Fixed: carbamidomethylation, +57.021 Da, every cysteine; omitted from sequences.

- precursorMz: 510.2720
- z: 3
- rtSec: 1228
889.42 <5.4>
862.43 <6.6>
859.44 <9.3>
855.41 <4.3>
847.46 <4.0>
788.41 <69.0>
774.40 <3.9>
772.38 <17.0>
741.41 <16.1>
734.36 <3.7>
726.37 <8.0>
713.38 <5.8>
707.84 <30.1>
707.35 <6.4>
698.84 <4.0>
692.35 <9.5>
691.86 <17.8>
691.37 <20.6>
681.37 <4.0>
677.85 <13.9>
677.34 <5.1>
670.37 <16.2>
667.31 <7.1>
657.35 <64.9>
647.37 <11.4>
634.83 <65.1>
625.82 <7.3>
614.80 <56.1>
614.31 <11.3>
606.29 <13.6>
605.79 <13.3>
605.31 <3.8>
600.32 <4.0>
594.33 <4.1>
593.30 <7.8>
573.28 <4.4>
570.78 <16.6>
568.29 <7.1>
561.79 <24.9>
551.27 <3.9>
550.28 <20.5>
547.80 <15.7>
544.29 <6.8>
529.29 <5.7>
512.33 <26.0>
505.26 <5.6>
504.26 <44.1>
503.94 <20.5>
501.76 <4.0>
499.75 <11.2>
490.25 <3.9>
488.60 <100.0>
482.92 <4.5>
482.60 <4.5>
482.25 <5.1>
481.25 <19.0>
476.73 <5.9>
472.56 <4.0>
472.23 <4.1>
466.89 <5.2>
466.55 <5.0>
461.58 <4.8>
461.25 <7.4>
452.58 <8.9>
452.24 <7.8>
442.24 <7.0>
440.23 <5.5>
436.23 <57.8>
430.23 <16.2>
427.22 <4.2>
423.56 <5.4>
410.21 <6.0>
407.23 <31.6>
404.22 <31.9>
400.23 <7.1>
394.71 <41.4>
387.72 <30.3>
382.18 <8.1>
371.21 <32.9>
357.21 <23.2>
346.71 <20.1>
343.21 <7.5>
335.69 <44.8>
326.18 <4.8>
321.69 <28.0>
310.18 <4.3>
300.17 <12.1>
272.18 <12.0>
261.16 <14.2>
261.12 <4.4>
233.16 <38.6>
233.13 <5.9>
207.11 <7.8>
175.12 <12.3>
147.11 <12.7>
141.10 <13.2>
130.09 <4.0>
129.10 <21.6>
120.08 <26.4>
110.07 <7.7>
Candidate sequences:
  FLKGSHAPFHPYK, secure, 99%
Modified residues: none | Formula: C75H105N19O16 | Theoretical neutral mass: 1527.7987 Da | Precursor error: -2.9 ppm | Matched intensity: 39% | Bond coverage: 9 of 12 | Neutral mass: 1527.794 Da | Order not fixed by the main ion series: G4-H6, P8-F9
Assigned peaks:
ion	m/z
imm. H	110.07
imm. F	120.08
y1-H2O	129.10
y1-NH3	130.09
y1	147.11
a2	233.16
b2	261.16
y2	310.18
b6²⁺	335.69
b7²⁺	371.21
y6²⁺	394.71
y3	407.23
int. KGSH	410.21
y11³⁺	423.56
y7²⁺	430.23
y12³⁺	461.25
prec-H2O³⁺	504.26
y4	544.29
b10²⁺	561.79
y10²⁺	570.78
y11-H2O²⁺	625.82
y11²⁺	634.83
b6	670.37
y12²⁺	691.37
b7	741.41
y6	788.41
y7	859.44

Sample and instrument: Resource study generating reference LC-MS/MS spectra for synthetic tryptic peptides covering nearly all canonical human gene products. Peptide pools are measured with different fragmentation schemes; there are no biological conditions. Conditions of this sample: run type: standard. Fragmentation: HCD. No biological sample was used; the peptides were synthesised.